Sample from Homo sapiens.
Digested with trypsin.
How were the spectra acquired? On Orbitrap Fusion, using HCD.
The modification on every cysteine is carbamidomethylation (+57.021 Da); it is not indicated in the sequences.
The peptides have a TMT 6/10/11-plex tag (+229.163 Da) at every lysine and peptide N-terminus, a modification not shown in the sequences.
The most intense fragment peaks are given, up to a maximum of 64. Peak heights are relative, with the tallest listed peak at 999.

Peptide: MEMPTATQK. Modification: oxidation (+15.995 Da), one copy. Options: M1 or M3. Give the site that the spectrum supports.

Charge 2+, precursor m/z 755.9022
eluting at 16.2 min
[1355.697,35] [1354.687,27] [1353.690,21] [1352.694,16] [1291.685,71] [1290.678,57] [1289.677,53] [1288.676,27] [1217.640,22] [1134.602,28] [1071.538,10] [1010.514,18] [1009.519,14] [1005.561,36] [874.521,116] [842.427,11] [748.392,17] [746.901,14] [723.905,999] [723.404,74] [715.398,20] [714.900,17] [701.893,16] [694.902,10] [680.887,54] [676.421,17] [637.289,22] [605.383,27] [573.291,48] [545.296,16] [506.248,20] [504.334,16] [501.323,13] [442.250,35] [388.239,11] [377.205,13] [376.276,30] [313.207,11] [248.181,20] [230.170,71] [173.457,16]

The answer is M1, corresponding to M(ox)EMPTATQK. Fits M1, not M3: b(2) at 506.248, y(7) at 1005.561 and y(8) at 1134.602.

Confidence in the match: almost certain
Peak annotations:
mz,ion
376.276,y(1)
504.334,y(2)
605.383,y(3)
676.421,y(4)
874.521,y(6)
1005.561,y(7)
1134.602,y(8)
377.205,b(1)
506.248,b(2)
637.289,b(3)
442.250,b(2)-CH4SO
573.291,b(3)-CH4SO
842.427,b(6)-CH4SO
1071.538,b(8)-CH4SO
723.905,p-CH4SO(2+)
746.901,p-H2O(2+)
230.170,whole tag